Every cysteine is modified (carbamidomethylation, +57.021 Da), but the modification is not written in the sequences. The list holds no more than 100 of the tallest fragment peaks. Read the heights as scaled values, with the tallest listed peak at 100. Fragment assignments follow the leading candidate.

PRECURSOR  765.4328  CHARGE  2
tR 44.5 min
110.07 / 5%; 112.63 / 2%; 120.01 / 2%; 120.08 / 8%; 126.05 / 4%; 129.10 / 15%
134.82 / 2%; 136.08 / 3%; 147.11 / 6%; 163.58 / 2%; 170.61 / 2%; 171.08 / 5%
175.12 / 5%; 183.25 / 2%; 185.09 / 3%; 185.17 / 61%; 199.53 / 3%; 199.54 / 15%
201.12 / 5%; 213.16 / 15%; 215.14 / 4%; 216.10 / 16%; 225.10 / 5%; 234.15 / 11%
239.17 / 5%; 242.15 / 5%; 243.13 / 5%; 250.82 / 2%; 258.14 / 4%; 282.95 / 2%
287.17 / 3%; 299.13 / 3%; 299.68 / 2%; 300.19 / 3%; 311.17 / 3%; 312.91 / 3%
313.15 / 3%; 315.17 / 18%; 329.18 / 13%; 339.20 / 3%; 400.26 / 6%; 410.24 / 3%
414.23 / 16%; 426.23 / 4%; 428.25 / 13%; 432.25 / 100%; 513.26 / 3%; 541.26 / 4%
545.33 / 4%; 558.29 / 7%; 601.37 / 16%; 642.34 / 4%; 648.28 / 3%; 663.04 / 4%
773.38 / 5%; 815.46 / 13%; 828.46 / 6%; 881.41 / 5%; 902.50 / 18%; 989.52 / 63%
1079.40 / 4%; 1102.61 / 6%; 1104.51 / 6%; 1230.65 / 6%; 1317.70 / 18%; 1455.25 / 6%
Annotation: 147.11 (y1 +K); 234.15 (y2 +S); 432.25 (y4 +PT); 545.33 (y5 +I); 815.46 (y8 +GVN); 902.50 (y9 +S); 989.52 (y10 +S); 1102.61 (y11 +I); 1317.70 (y14 +SGA); 213.16 (b2 +VI); 300.19 (b3 +S); 428.25 (b5 +GA); 129.10 (y1-H2O); 414.23 (y4-H2O); 642.34 (y6-NH3); 339.20 (b4-H2O); 410.24 (b5-H2O); 185.17 (a2); 400.26 (a5); 201.12 (IS internal); 216.10 (SGA internal); 242.15 (GAI internal); 258.14 (ISG internal); 329.18 (ISGA internal); 426.23 (NIPT internal)
Suggested sequence: VISGAISSGVNIPTSK
P(correct): 99%
Modifications: none | Calculated mass: 1528.8461 Da | Backbone bonds with an ion: 10 of 15

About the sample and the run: The specimen is from Schistosoma mansoni. Conditions of this sample: material: esophageal fragment; time: adult, 45 days after mouse infection. Protein cleavage by trypsin.